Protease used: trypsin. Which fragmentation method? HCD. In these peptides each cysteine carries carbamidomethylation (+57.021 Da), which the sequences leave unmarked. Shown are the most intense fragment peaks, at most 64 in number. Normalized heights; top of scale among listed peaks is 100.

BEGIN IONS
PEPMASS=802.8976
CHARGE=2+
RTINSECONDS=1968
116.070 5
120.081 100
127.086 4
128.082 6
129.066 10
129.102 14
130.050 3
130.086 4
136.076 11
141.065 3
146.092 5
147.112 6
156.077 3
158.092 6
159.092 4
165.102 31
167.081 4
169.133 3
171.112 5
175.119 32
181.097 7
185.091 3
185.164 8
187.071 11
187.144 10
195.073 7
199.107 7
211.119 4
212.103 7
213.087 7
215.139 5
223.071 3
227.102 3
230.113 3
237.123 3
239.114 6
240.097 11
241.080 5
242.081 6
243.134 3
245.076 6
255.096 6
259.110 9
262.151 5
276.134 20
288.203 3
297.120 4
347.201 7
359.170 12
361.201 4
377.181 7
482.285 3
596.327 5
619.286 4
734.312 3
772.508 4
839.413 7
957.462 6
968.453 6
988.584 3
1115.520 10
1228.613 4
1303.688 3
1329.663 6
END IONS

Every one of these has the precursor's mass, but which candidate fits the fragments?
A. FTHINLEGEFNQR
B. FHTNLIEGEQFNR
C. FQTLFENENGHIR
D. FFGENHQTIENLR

The peptide is FQTLFENENGHIR (C). b and y ions with a match: 1 for A, 1 for B, 11 for C and 2 for D.

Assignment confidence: 0.99
Marked peaks:
m/z 175.119: y1
m/z 288.203: y2
m/z 482.285: y4
m/z 596.327: y5
m/z 839.413: y7
m/z 968.453: y8
m/z 1115.520: y9
m/z 1228.613: y10
m/z 1329.663: y11
m/z 276.134: b2
m/z 377.181: b3
m/z 158.092: y1-NH3
m/z 259.110: b2-NH3
m/z 359.170: b3-H2O
m/z 187.144: int. TL-CO
m/z 212.103: int. QT-H2O
m/z 215.139: int. TL
m/z 230.113: int. QT
m/z 120.081: imm(F)